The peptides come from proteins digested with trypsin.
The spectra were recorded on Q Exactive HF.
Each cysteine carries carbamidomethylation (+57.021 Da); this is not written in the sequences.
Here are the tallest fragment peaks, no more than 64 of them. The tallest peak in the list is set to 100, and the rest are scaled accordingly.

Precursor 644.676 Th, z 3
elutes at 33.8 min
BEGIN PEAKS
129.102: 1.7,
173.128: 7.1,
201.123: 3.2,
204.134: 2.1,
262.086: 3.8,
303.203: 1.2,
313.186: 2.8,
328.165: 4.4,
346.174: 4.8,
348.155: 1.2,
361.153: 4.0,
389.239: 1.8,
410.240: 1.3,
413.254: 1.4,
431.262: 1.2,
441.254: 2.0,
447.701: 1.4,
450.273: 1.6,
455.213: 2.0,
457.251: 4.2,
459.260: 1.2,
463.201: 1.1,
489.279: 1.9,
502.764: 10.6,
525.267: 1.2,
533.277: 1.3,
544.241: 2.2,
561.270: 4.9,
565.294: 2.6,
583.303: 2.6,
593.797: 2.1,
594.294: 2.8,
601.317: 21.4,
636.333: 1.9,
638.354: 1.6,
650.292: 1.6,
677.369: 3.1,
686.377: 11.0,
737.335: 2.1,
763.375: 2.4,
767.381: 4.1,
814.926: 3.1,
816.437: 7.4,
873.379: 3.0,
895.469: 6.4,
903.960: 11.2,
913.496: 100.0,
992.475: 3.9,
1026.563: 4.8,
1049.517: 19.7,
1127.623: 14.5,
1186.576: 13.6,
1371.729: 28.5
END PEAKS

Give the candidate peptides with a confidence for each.
* SLM(+15.99)NVPFTIPSKPDLEK (almost certain)

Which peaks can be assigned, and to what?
{"129.102": "y1-H2O", "173.128": "a2", "201.123": "b2", "262.086": "int(M(+15.99)N)", "313.186": "int(PSK)", "328.165": "int(PFT-H2O)", "346.174": "int(PFT)", "348.155": "b3", "361.153": "int(M(+15.99)NV)", "389.239": "y3", "410.240": "int(PSKP)", "455.213": "int(PDLE)", "457.251": "y8++", "459.260": "int(PFTI)", "525.267": "int(PSKPD)", "533.277": "a5", "544.241": "b5-NH3", "561.270": "b5", "583.303": "y5-H2O", "601.317": "y5", "677.369": "y12-H2O++", "686.377": "y12++", "763.375": "b14-H2O++", "816.437": "y7", "913.496": "y8", "1026.563": "y9", "1127.623": "y10", "1186.576": "b11-NH3", "1371.729": "y12"}

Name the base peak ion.
m/z 913.496 is due to y8, that is, the last 8 residues (PSKPDLEK), charge 1+.

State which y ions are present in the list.
y3, y5, y7, y8, y9, y10 and y12.

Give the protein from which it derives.
Phosphoserine aminotransferase (PPAR00522_LOCUS22059, A0A7S0VRF6, Polytomella parva), residues 325 to 341.

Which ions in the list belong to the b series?
b2, b3 and b5.